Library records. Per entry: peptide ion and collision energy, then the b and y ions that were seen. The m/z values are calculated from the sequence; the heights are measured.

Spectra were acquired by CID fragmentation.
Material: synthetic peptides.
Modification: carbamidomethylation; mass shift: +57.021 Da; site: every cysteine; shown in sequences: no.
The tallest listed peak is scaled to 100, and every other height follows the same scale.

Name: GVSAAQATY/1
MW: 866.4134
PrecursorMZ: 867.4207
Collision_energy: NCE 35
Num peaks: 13
244.129 1 b3
283.129 2 y2
315.166 2 b4
354.166 2 y3
386.203 8 b5
482.225 15 y4
514.262 21 b6
553.262 7 y5
585.299 65 b7
624.299 8 y6
686.347 100 b8
711.331 17 y7
810.399 1 y8

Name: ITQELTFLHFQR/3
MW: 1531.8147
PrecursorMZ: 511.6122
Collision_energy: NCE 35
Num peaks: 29
152.092 1 y2++
175.119 1 y1
215.139 10 b2
225.627 1 y3++
294.156 3 y4++
303.178 1 y2
343.198 2 b3
350.698 1 y5++
424.232 8 y6++
450.246 3 y3
472.240 4 b4
474.756 13 y7++
531.298 8 y8++
542.295 1 b9++
585.324 1 b5
587.305 5 y4
595.819 15 y9++
615.830 1 b10++
659.849 100 y10++
679.859 1 b11++
686.372 1 b6
700.389 1 y5
710.373 49 y11++
833.440 1 b7
847.457 1 y6
946.524 1 b8
948.505 1 y7
1061.589 1 y8
1190.632 1 y9

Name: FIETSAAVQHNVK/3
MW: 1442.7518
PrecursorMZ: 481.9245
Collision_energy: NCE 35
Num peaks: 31
147.113 1 y1
180.616 1 y3++
246.181 1 y2
249.145 1 y4++
261.160 100 b2
313.174 1 y5++
360.224 4 y3
362.709 5 y6++
390.202 15 b3
398.227 7 y7++
433.746 11 y8++
491.250 2 b4
497.283 10 y4
527.786 71 y10++
578.282 1 b5
592.307 14 y11++
599.796 1 b11++
625.342 14 y5
648.849 82 y12++
649.319 82 b6
649.330 82 b12++
720.356 5 b7
724.410 7 y6
795.447 5 y7
819.425 1 b8
866.484 1 y8
947.483 1 b9
953.516 2 y9
1054.564 1 y10
1084.542 1 b10
1198.585 1 b11

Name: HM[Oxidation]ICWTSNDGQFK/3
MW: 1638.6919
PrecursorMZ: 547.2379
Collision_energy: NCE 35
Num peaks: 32
240.134 1 y4++
279.612 3 b4++
285.102 2 b2
294.181 11 y2
297.648 1 y5++
354.669 10 y6++
372.651 17 b5++
398.185 39 y7++
398.186 39 b3
422.240 5 y3
423.175 71 b6++
448.709 22 y8++
466.691 8 b7++
479.261 19 y4
523.713 16 b8++
558.216 21 b4
581.226 11 b9++
594.288 20 y5
609.737 3 b10++
673.766 28 b11++
678.306 8 y11++
708.331 36 y6
744.296 27 b5
747.300 100 b12++
751.824 8 y12++
795.363 75 y7
845.343 16 b6
896.411 18 y8
932.375 3 b7
1046.418 1 b8
1082.490 2 y9
1161.445 1 b9